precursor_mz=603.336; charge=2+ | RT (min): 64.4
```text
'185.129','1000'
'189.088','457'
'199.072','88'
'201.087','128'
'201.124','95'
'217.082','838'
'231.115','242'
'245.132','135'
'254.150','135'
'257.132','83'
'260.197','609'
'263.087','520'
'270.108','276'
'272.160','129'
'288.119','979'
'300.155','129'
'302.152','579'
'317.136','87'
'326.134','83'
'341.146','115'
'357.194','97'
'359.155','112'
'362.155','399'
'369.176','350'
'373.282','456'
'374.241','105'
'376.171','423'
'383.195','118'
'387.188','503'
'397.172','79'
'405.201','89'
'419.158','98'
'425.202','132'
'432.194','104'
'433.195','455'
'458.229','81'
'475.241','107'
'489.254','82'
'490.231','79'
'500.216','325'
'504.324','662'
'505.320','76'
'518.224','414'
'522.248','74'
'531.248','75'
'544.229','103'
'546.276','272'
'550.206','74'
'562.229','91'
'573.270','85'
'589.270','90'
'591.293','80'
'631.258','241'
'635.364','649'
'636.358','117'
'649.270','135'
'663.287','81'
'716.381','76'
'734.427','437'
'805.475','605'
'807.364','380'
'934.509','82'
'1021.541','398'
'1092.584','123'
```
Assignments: y2 +LK (260.197), y3 +I (373.282), y4 +M (504.324), y5 +M (635.364), y6 +V (734.427), y7 +A (805.475), y8 +E (934.509), y9 +S (1021.541), y10 +A (1092.584), b2 +LA (185.129), b3 +S (272.160), b3-H2O (254.150), b4-H2O (383.195), internal-ASE-H2O (270.108), internal-ASE (288.119), internal-EAV (300.155), internal-AVM (302.152), internal-ASEA (359.155), internal-VMM (362.155), internal-MMI (376.171), internal-SEAV (387.188), internal-AVMM (433.195), internal-VMMI (475.241), internal-MMIL (489.254)
Call: LASEAVMMILK (high)
Modified residues: none
Elemental formula: C53H96N12O15S2
Calculated monoisotopic mass: 1204.6560 Da
Matched intensity: 58%
Bonds covered: 9 of 10
Protein match: T-complex protein 1 subunit delta (LMXM_21_1090, E9AV93)
Residues: 532-542

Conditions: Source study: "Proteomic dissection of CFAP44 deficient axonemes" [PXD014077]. Sample species: Leishmania mexicana MHOM/GT/2001/U1103. Proteolysis: trypsin. The peptide ions were fragmented by HCD; the mass spectrometer was Q Exactive.